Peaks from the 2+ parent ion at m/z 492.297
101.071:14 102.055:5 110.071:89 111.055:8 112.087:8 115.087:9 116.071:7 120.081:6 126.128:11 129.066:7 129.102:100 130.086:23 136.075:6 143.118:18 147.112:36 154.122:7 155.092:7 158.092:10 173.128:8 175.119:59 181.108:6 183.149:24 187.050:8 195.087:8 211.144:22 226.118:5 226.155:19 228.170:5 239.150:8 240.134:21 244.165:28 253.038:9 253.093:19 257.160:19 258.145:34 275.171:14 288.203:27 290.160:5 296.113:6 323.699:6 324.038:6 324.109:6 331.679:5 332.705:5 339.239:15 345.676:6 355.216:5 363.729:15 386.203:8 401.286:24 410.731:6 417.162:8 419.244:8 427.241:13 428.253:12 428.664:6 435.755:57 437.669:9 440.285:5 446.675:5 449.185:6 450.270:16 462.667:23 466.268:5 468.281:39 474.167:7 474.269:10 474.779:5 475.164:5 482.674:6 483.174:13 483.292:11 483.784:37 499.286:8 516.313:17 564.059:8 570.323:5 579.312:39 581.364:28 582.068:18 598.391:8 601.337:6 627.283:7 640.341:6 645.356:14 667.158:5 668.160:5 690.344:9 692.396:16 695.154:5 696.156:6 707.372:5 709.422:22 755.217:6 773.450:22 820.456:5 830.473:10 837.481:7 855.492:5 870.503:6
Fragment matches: 147.112 [y1 +K], 275.171 [y2 +Q], 598.391 [y5 +LLP], 363.729 [y6++ +Q], 258.145 [b2 +EK], 386.203 [b3 +Q], 499.286 [b4 +L], 709.422 [b6 +LP], 355.216 [b6++], 837.481 [b7 +Q], 419.244 [b7++], 129.102 [y1-H2O], 130.086 [y1-NH3], 257.160 [y2-H2O], 468.281 [y4-NH3], 581.364 [y5-NH3], 240.134 [b2-H2O], 692.396 [b6-NH3], 820.456 [b7-NH3], 410.731 [b7-NH3++], 102.055 [a1], 483.292 [prec-H2O++], 483.784 [prec-NH3++], 101.071 [Q immonium]
Interpretation: EKQLLPQK
Probability: 0.75
Could also be: EKQLPLQK (prob. 0.05)

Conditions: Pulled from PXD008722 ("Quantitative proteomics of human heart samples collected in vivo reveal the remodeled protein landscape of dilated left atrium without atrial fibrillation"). Sample from Homo sapiens. Sample conditions: material: right atrium biopsy; clinical group: mitral valve regurgitation; fraction: 2. Proteolytic enzyme: trypsin. Tandem mass spectra were obtained on Q Exactive by means of HCD fragmentation.